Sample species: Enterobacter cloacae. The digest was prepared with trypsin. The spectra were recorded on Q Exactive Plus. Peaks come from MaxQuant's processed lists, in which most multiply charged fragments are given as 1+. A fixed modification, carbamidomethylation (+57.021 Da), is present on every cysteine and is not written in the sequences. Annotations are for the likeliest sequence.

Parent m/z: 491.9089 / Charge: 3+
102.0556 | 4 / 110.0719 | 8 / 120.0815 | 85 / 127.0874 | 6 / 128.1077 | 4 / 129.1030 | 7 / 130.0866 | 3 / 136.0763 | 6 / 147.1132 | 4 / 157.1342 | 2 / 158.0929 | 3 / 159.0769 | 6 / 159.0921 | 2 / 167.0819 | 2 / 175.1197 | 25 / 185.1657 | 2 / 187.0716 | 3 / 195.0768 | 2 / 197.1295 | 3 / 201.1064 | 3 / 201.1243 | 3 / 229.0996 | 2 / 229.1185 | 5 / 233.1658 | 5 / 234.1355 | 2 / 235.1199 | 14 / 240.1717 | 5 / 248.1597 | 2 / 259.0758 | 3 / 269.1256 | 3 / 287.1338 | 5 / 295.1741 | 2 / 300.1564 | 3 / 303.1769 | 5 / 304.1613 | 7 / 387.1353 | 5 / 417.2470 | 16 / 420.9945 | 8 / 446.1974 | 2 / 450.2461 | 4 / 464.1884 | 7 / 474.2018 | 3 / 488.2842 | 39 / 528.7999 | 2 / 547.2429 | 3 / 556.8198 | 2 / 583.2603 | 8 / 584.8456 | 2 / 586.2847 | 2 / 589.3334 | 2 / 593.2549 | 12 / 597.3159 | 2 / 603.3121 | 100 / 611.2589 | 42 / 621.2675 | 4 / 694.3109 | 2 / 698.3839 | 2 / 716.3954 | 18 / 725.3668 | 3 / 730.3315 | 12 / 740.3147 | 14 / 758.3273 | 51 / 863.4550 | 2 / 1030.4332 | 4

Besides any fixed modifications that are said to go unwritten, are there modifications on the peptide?
Yes, this peptide carries deamidation on N3.

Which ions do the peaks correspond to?
175.1197 [y1], 304.1613 [y2], 417.2470 [y3], 488.2842 [y4], 603.3121 [y5], 716.3954 [y6], 235.1199 [b2], 464.1884 [b5], 611.2589 [b6], 758.3273 [b7], 158.0929 [y1-NH3], 287.1338 [y2-NH3], 586.2847 [y5-NH3], 698.3839 [y6-H2O], 740.3147 [b7-H2O], 583.2603 [a6], 730.3315 [a7], 159.0769 [int. DA-CO], 187.0716 [int. DA], 201.1243 [int. ID-CO], 229.1185 [int. ID], 300.1564 [int. IDA], 474.2018 [int. PN[Deamidated]GGF], 621.2675 [int. PN[Deamidated]GGFF], 102.0556 [imm(E)], 110.0719 [imm(H)], 120.0815 [imm(F)]

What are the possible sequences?
HPN[Deamidated]GGFFIDAIER
Conf.: high, 95%

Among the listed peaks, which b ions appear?
b2, b5, b6 and b7.

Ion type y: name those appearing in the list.
y1, y2, y3, y4, y5 and y6.

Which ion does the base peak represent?
Peak at m/z 603.3121, assigned y5: the last 5 residues (DAIER), charge 1+.

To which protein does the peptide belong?
Cytosine-specific methyltransferase (HWQ14_02120, A0A7H8UAQ8), residues 130 to 142.